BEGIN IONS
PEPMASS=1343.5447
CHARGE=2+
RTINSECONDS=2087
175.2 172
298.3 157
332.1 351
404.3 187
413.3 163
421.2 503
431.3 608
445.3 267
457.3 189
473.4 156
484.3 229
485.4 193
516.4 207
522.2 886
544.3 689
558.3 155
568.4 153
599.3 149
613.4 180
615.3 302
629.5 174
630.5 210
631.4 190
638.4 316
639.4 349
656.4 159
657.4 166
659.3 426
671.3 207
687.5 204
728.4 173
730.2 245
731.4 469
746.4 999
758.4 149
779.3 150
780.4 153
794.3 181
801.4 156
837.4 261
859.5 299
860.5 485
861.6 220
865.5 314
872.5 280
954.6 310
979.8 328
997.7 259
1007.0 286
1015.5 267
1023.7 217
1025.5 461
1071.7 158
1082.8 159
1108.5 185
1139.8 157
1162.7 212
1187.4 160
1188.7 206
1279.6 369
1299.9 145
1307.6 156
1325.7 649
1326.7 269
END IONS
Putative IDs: {"ISDEVIAHC[+57.0215]HQC[+57.0215]GASC[+57.0215]DSHTNC[+57.0215]K": "99%"}
Calculated monoisotopic mass: 2685.0788 Da | Error: -1.5 ppm | Bond coverage: 12 of 22 | Precursor neutral mass: 2685.075 Da | Order not shown by the fragments: I1-E4, Q11-A14, S15-D17, N21-K23
Labelled peaks:
421.2,y3
445.3,b4
522.2,y4
544.3,b5
639.4,b6-H2O
657.4,b6
659.3,y5
728.4,b7
746.4,y6
837.4,a8
865.5,b8
979.8,y16²⁺
1015.5,y17²⁺
1025.5,b9
1108.5,y9
1162.7,b10

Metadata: The sample: organism: Salmonella enterica serovar Typhimurium; material: cells; medium: M9CA medium with glucose. For digestion, trypsin was used. The experiment used Orbitrap Fusion Lumos as its mass spectrometer. Low-resolution MS/MS; allow 0.5 m/z on fragment masses.